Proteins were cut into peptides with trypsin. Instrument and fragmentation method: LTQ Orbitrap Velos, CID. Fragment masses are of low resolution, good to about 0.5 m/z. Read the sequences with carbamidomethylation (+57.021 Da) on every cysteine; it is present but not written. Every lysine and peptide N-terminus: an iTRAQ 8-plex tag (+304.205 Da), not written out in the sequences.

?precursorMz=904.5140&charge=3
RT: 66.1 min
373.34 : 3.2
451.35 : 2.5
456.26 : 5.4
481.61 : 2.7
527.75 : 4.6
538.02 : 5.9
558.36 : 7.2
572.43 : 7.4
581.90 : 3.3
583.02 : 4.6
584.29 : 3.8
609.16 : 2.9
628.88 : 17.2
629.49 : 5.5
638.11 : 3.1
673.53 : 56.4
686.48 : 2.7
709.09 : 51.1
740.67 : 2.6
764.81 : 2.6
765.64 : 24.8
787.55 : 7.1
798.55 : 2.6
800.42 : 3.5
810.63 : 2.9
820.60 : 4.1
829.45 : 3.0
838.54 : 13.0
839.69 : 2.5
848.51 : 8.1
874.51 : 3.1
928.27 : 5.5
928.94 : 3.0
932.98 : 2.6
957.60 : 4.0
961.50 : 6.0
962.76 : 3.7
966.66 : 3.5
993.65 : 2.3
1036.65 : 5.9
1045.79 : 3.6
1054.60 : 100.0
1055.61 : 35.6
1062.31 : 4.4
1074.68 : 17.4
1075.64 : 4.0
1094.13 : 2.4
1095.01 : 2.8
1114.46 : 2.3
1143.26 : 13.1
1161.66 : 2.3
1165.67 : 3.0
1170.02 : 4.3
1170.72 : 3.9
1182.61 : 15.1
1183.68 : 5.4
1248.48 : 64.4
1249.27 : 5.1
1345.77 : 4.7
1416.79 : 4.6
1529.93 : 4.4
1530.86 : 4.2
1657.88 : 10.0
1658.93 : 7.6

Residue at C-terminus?
Threonine (T)

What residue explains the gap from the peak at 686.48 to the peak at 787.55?
The match is threonine (T): gap 101.07, residue mass 101.05.

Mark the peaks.
373.34 is y3, 558.36 is y6, 686.48 is y7, 787.55 is y8, 957.60 is y10, 1054.60 is y11, 1182.61 is y12, 848.51 is b5, 961.50 is b6, 1074.68 is b7, 1161.66 is b8, 1345.77 is b10, 673.53 is b10^2, 1416.79 is b11, 709.09 is b11^2, 1529.93 is b12, 765.64 is b12^2, 1657.88 is b13, 1248.48 is b22^2, 1036.65 is y11-H2O, 1165.67 is y12-NH3, 628.88 is b9-H2O^2, 1055.61 is y11 iso1, 1075.64 is b7 iso1, 1183.68 is y12 iso1, 1530.86 is b12 iso1, 1658.93 is b13 iso1

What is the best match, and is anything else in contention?
TEEAILISLAALQPGLTQGGARPT [firm]

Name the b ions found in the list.
b5, b6, b7, b8, b10, b11, b12, b13 and b22.

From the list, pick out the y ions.
y3, y6, y7, y8, y10, y11 and y12.

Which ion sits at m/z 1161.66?
mz=1161.66; ion=b8; description=the first 8 residues (TEEAILIS), charge 1+